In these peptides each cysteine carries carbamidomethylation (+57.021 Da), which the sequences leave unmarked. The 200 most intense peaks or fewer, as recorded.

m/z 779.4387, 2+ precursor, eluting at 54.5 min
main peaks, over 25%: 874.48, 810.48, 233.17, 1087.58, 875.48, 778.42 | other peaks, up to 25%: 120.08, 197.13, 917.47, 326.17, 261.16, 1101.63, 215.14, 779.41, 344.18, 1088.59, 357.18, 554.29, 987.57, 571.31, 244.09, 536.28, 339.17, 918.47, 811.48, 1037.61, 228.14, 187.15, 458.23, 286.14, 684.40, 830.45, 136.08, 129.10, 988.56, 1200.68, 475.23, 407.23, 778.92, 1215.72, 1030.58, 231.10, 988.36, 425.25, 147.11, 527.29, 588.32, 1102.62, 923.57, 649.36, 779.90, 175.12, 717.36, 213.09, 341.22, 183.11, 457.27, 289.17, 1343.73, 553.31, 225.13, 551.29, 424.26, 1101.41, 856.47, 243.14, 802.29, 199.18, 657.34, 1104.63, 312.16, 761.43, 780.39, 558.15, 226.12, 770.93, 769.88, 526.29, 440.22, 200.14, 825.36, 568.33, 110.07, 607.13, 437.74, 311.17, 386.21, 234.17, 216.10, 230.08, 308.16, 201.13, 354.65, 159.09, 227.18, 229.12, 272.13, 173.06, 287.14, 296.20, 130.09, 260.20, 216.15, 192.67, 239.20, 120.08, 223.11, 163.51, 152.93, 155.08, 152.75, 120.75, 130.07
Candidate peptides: {"ITELNLPQLEM(ox)LK": "99%"}
Molecular formula: C69H120N16O22S; Taxon: Homo sapiens
Peaks accounted for:
- 147.11: y1
- 260.20: y2
- 407.23: y3
- 536.28: y4
- 649.36: y5
- 874.48: y7
- 437.74: y7²⁺
- 987.57: y8
- 1343.73: y11
- 215.14: b2
- 344.18: b3
- 457.27: b4
- 571.31: b5
- 684.40: b6
- 129.10: y1-H2O
- 130.09: y1-NH3
- 810.48: y7-CH4SO
- 856.47: y7-H2O
- 923.57: y8-CH4SO
- 1037.61: y9-CH4SO
- 197.13: b2-H2O
- 326.17: b3-H2O
- 553.31: b5-H2O
- 554.29: b5-NH3
- 187.15: a2
- 770.93: precursor-NH3²⁺
- 339.17: internal-ELN-H2O
- 341.22: internal-LNL
- 357.18: internal-ELN
- 458.23: internal-TELN
- 216.15: b2 M+1
- 811.48: y7-CH4SO M+1
- 875.48: y7 M+1
- 988.56: y8 M+1

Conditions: Sample organism: Homo sapiens. Peptides were fragmented with HCD.